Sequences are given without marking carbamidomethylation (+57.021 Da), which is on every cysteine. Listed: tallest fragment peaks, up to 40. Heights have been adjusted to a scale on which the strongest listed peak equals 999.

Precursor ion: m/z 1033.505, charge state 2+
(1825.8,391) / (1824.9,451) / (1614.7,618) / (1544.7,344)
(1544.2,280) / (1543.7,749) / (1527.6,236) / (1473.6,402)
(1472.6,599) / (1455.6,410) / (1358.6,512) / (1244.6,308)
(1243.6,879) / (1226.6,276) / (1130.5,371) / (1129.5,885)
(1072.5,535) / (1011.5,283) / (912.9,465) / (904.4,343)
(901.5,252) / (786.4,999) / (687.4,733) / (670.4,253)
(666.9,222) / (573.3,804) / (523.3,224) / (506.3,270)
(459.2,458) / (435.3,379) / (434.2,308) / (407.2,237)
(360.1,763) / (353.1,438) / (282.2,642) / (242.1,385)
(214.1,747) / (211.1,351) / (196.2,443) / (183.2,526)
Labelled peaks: a_2+ at 214.1, b_2+ at 242.1, y_3+ at 360.1, b_4-H2O+ at 434.2, b_4-NH3+ at 435.3, y_4+ at 459.2, b_5-NH3+ at 506.3, b_5+ at 523.3, y_5+ at 573.3, y_6-NH3+ at 670.4, y_6+ at 687.4, y_7+ at 786.4, y_8+ at 901.5, y_18++ at 912.9, y_10+ at 1072.5, y_11+ at 1129.5, y_11+ isotope at 1130.5, y_12-NH3+ at 1226.6, y_12+ at 1243.6, y_12+ isotope at 1244.6, y_13+ at 1358.6, y_14-NH3+ at 1455.6, y_14+ at 1472.6, y_14+ isotope at 1473.6, y_15+ at 1543.7, y_16+ at 1614.7, y_18+ at 1824.9, y_18+ isotope at 1825.8
Putative peptide: QIPIAANDNGGNDVNNVNAR
ID confidence: firm
Modified residues: none | Monoisotopic mass: 2064.9937 Da | Intensity explained: 77% | Backbone bonds with an ion: 14 of 19 | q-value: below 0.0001 | Protein match: Peptidase-like (Tery_0783, Q117X1) | Location: 362-381 | Taxon: Trichodesmium erythraeum | Measured neutral mass: 2064.995 Da | Residues whose order the peaks leave open: Q1-I2, P3-I4, G11-N12, N18-R20

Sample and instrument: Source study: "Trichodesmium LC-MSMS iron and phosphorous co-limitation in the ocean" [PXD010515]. Derived from Trichodesmium erythraeum IMS101. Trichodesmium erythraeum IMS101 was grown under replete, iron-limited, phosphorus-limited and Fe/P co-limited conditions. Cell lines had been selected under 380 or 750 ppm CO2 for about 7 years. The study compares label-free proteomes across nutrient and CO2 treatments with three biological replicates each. Recorded for this sample: strain: IMS101. Digestion was done with trypsin. The experiment used Orbitrap Fusion as its mass spectrometer. Fragment masses are of low resolution, good to about 0.5 m/z.